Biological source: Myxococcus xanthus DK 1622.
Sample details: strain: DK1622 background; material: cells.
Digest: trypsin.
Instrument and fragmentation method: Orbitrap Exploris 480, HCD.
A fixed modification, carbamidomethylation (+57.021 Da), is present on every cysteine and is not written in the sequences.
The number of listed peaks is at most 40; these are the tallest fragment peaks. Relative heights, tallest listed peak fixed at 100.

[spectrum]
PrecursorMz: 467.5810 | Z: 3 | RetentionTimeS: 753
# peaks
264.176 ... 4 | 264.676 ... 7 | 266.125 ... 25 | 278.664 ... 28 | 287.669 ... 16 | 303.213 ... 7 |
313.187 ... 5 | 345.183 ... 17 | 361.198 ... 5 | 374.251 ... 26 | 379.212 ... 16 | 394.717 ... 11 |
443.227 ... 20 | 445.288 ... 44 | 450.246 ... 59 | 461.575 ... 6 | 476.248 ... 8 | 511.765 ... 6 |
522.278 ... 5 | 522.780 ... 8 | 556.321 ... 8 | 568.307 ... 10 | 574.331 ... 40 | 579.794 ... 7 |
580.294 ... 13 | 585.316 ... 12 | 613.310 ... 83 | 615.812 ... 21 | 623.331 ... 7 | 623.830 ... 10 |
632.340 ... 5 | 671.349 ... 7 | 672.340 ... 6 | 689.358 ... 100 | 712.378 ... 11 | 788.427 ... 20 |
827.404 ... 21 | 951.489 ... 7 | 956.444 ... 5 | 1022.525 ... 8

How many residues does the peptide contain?
12 residues in total.

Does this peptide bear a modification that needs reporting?
No modifications to list.

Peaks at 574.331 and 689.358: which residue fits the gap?
Here the gap is 115.027, a match for aspartate (D) with its residue mass of 115.027.

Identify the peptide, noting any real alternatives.
HQLAYVDEAAKR
P(correct): 0.99

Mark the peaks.
- 303.213: y2 +KR
- 374.251: y3 +A
- 445.288: y4 +A
- 574.331: y5 +E
- 287.669: y5²⁺
- 689.358: y6 +D
- 345.183: y6²⁺
- 788.427: y7 +V
- 394.717: y7²⁺
- 951.489: y8 +Y
- 476.248: y8²⁺
- 1022.525: y9 +A
- 511.765: y9²⁺
- 568.307: y10²⁺ +L
- 632.340: y11²⁺ +Q
- 266.125: b2 +HQ
- 379.212: b3 +L
- 450.246: b4 +A
- 613.310: b5 +Y
- 712.378: b6 +V
- 827.404: b7 +D
- 956.444: b8 +E
- 556.321: y5-H2O
- 278.664: y5-H2O²⁺
- 671.349: y6-H2O
- 623.331: y11-H2O²⁺
- 623.830: y11-NH3²⁺
- 361.198: b3-H2O
- 585.316: a5
- 461.575: p-H2O³⁺
- 313.187: int(QLA)

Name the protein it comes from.
3-keto-5-aminohexanoate cleavage protein (MXAN_4384, Q1D466), residues 210 to 221.

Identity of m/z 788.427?
The signal at m/z 788.427 corresponds to y7, namely the last 7 residues (VDEAAKR), charge 1+.

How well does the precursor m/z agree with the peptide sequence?
The mass error is +0.3 ppm, as the calculated m/z is 467.5809.

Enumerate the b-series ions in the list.
b2, b3, b4, b5, b6, b7 and b8.